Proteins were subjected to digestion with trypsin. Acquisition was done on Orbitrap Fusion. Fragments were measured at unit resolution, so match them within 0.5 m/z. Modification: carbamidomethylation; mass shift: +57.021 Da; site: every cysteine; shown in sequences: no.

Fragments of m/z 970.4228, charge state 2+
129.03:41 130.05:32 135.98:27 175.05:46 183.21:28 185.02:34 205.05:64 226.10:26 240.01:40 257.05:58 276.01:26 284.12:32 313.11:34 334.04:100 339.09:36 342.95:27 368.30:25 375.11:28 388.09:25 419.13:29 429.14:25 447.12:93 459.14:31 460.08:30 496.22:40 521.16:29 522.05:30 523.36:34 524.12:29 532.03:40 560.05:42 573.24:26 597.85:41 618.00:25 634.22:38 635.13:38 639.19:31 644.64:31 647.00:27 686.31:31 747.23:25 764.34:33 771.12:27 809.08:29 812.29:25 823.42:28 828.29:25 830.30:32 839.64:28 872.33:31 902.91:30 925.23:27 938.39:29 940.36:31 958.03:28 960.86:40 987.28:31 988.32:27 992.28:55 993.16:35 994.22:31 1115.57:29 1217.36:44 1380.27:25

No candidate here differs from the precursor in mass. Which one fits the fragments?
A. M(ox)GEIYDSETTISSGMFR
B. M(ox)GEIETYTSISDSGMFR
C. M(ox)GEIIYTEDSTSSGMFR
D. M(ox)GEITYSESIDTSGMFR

The answer is C, M(ox)GEIIYTEDSTSSGMFR.

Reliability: 99%
Fragment matches:
175.05: y1
872.33: y8
987.28: y9
1217.36: y11
747.23: y13++
205.05: b2
334.04: b3
447.12: b4
429.14: b4-H2O
419.13: a4
135.98: imm(Y)